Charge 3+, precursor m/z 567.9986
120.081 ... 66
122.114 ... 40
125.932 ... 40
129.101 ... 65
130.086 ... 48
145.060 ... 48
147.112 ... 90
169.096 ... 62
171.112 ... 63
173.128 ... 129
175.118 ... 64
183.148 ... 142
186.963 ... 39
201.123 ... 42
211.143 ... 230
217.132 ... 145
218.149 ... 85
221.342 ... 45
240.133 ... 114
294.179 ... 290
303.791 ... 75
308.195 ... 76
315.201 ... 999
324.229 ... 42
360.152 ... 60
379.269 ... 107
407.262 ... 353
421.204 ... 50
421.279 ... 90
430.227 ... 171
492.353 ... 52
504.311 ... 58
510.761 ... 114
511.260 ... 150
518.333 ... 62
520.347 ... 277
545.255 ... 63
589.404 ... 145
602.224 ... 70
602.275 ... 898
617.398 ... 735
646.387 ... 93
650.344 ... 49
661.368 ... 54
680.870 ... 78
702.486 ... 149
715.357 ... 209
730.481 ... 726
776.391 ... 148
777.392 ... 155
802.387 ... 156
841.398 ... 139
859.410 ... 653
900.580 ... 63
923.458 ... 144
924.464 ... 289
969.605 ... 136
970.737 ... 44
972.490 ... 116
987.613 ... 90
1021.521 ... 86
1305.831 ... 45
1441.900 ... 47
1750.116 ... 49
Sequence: LPLPPVILGSLGDDPAK - 99%
Formula: C79H132N18O23 | Monoisotopic mass: 1700.9713 Da | Neutral mass: 1700.974 Da | Order not fixed by the main ion series: L1-P2
What each peak is:
129.101: y(1)-H2O
130.086: y(1)-NH3
145.060: int GS
147.112: y(1)
169.096: int PA
171.112: int LG
183.148: a(2)
201.123: y(2)-NH3
211.143: b(2)
218.149: y(2)
294.179: int PPV
308.195: int PLP
315.201: y(3)
324.229: b(3)
407.262: int LPPV
421.204: y(9)-H2O(2+)
421.279: b(4)
430.227: y(4)
504.311: int PLPPV
518.333: b(5)
520.347: int PPVIL
545.255: y(5)
589.404: a(6)
602.275: y(6)
617.398: b(6)
680.870: y(14)-H2O(2+)
702.486: a(7)
715.357: y(7)
730.481: b(7)
802.387: y(8)
841.398: y(9)-H2O
859.410: y(9)
900.580: b(9)
969.605: b(10)-H2O
972.490: y(10)
987.613: b(10)

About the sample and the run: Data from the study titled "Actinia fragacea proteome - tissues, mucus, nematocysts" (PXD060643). The sample originates from Actinia fragacea. Sample details: extract: SDT buffer protein extract, trypsin digest. The protease used was trypsin. Run on Q Exactive HF.